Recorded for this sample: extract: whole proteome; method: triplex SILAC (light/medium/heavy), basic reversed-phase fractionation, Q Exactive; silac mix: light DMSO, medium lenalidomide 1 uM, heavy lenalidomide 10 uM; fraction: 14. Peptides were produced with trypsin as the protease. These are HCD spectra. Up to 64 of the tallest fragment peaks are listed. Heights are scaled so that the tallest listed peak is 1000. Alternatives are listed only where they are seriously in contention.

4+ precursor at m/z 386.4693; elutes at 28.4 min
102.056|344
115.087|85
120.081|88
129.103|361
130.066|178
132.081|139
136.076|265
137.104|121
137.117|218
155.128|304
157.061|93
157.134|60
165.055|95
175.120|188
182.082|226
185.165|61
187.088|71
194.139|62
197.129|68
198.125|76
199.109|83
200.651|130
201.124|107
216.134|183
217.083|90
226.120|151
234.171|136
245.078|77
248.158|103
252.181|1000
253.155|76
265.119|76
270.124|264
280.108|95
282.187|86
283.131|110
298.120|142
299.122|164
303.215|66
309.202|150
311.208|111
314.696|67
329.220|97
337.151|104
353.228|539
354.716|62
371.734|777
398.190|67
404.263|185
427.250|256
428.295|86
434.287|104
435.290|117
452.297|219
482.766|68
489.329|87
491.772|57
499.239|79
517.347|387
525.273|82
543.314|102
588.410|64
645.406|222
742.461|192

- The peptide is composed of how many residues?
  13 residues in total.

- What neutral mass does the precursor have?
  The calculation (m/z − 1.00728) × 4 returns 1541.848 Da.

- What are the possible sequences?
  SKLVDEEPQLTKR
Estimated probability: 99%

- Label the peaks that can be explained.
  {"371.734": "y6^2", "517.347": "y4", "102.056": "imm. E", "427.250": "y7-H2O^2", "645.406": "y5", "742.461": "y6", "175.120": "y1", "404.263": "y3", "216.134": "b2", "311.208": "b3-H2O", "248.158": "y6^3", "543.314": "b5", "329.220": "b3", "199.109": "b2-NH3", "198.125": "b2-H2O", "314.696": "y5-NH3^2", "303.215": "y2", "491.772": "y8-H2O^2"}

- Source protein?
  ATP-binding cassette sub-family F member 2 (ABCF2, Q9UG63), residues 607 to 619.

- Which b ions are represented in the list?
  b2, b3 and b5.

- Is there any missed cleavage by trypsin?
  Cleavage did not occur after K2 and K12; the total is 2.

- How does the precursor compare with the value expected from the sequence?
  Computed m/z 386.4676, giving +4.4 ppm error.